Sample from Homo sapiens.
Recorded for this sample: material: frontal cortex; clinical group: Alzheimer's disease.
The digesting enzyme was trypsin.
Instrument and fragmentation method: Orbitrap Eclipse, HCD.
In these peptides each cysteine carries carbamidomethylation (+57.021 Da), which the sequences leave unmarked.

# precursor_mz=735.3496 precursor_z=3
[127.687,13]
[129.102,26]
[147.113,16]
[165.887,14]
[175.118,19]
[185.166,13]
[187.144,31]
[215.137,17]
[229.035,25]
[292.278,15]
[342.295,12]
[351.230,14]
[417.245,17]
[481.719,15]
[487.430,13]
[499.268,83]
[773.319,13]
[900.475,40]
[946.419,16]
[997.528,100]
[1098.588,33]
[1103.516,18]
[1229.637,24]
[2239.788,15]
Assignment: LTESSDEAAAMTPPEEELKR
Probability: 90%
Lower-ranked matches: -
Modified residues: none; Calculated mass: 2203.0314 Da; Error: -2.0 ppm; Explained intensity: 48%; Bonds covered: 4 of 19; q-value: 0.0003; Protein's organism: Homo sapiens; Observed mass: 2203.027 Da
Fragment annotation:
y1	175.118
a2	187.144
b2	215.137
y8(2+)	499.268
y7	900.475
y8	997.528